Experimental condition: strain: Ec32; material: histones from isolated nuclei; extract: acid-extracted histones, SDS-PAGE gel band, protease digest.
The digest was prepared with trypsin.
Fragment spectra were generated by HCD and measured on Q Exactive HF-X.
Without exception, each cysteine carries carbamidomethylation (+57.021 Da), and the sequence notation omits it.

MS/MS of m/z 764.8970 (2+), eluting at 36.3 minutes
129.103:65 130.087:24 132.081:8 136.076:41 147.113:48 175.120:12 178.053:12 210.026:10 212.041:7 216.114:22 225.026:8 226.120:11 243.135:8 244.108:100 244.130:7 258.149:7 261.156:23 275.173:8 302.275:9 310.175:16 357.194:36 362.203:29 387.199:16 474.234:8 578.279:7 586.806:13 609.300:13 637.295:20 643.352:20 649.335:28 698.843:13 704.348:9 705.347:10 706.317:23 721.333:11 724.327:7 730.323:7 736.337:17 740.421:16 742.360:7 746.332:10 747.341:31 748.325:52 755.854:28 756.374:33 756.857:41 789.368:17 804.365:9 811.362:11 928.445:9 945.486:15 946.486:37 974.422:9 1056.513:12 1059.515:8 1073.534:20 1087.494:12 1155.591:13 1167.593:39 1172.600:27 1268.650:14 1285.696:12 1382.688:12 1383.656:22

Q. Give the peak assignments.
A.
147.113 y1+
261.156 y2+
362.203 y3+
578.279 y5+
789.368 y7+
945.486 y8+
1073.534 y9+
1172.600 y10+
586.806 y10++
1285.696 y11+
643.352 y11++
244.108 b2+
357.194 b3+
740.421 b6+
1167.593 b10+
1268.650 b11+
1382.688 b12+
129.103 y1-H2O+
130.087 y1-NH3+
244.130 y2-NH3+
928.445 y8-NH3+
1056.513 y9-NH3+
1155.591 y10-NH3+
216.114 a2+
756.374 prec-NH3++

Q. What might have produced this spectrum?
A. GWIVQRPNTDTNK (high)

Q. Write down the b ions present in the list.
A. b2, b3, b6, b10, b11 and b12.

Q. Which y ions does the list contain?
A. y1, y2, y3, y5, y7, y8, y9, y10 and y11.

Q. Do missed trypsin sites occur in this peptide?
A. No, none.

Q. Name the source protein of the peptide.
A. PsbP C-terminal domain-containing protein (Esi_0368_0002, D8LLI1), residues 147 to 159.